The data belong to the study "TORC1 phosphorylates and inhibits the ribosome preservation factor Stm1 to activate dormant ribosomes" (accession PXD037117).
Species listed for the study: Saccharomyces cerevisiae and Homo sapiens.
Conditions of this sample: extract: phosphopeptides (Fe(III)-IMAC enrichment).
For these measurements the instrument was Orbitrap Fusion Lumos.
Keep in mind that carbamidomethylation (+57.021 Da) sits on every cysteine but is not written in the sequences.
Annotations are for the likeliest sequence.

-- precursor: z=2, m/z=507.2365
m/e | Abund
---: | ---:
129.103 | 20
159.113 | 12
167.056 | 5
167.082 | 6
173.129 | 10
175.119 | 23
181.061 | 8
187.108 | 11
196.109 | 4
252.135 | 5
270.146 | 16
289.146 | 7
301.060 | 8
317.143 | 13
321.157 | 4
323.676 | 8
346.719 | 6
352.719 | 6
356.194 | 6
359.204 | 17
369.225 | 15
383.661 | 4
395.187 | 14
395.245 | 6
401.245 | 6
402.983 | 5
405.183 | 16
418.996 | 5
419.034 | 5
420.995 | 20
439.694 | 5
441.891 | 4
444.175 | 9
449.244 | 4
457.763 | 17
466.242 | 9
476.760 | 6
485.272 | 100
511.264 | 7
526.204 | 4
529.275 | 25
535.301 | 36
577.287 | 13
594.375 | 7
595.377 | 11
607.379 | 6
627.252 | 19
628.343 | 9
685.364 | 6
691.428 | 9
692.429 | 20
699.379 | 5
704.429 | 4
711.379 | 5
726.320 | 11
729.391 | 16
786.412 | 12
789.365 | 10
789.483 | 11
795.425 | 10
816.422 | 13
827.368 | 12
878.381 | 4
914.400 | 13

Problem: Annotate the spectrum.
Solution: 175.119 -> y1, 359.204 -> y3, 526.204 -> y4, 627.252 -> y5, 726.320 -> y6, 827.368 -> y7, 914.400 -> y8, 187.108 -> b2, 529.275 -> y5-H3PO4, 628.343 -> y6-H3PO4, 729.391 -> y7-H3PO4, 405.183 -> y7-H2O^2+, 816.422 -> y8-H3PO4, 270.146 -> b3-H2O, 159.113 -> a2

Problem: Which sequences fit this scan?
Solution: VSTVTS[+79.9663]PSR (95%)

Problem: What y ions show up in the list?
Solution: y1, y3, y4, y5, y6, y7 and y8.

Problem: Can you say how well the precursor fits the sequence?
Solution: Calc. m/z 507.2368, error -0.6 ppm.

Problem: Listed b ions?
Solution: b2.